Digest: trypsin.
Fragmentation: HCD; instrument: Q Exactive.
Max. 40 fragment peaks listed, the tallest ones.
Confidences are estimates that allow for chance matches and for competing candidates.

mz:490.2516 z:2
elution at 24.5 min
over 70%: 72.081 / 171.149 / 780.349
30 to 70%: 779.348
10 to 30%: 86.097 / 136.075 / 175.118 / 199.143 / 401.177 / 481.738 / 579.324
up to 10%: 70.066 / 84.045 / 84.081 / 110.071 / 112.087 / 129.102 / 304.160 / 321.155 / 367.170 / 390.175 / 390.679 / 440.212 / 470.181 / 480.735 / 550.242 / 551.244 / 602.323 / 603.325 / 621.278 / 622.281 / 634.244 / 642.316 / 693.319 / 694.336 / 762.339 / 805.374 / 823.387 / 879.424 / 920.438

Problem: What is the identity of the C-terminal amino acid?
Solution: Arginine, R.

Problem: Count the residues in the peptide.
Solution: Length: 7 residues.

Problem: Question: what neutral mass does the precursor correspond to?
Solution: Subtract 1.00728 from the m/z and multiply the result by 2: 978.489 Da.

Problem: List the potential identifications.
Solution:
* REDQIYR: 90%

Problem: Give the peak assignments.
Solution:
481.738 parent-17^2+
86.097 immonium L/I
175.118 y1
579.324 y4
136.075 immonium Y
401.177 b3
642.316 b5
805.374 b6
321.155 y2-17
823.387 y6
84.045 immonium E-18
112.087 immonium R-17